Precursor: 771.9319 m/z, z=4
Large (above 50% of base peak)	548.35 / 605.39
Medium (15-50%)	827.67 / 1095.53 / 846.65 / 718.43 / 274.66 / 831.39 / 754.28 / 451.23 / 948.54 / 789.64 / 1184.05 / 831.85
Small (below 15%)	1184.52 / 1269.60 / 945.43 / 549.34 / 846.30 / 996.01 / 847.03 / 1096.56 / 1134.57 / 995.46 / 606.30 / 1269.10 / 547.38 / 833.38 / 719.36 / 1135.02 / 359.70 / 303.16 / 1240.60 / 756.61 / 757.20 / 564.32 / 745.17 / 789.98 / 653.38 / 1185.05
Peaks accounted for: y1 451.23 | y2 548.35 | y2++ 274.66 | y3 605.39 | y3++ 303.16 | y4 718.43 | y4++ 359.70 | y15++ 996.01 | b5 833.38 | b6 948.54 | b7 1095.53 | b9++ 653.38 | b12++ 831.39 | b14++ 945.43 | b17++ 1134.57 | b18++ 1184.05 | b19++ 1240.60 | b20++ 1269.60 | y2 iso1 549.34 | y3 iso1 606.30 | y4 iso1 719.36 | b7 iso1 1096.56
Peptide call: (tmtpro)-LQTSVDFPLENLDLSQYVIGPK(tmtpro) (confidence 90%)
Theoretical neutral mass: 3083.7040 Da; Precursor mass error: -1.8 ppm; Share of listed intensity explained: 66%; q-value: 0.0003; Neutral mass: 3083.698 Da

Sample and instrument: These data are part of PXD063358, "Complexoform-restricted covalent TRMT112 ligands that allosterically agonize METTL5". Source species: Homo sapiens. Recorded for this sample: strain: Ramos; material: cells; extract: streptavidin enrichment of probe-labelled proteins (protein-directed ABPP); method: TMT multiplex, MS3, Orbitrap; multiplexed conditions: DMSO or competitors FWG-1A, FWG-1B, FWG-2A, FWG-2B (50 µM, 3 h) followed by alkyne probes FWG-3A, FWG-3B, FWG-4A, FWG-4B (10 µM, 1 h); fraction: 09. Enzymatic digestion was performed using trypsin. Fragmented by CID. Expect fragment mass errors of up to 0.5 m/z.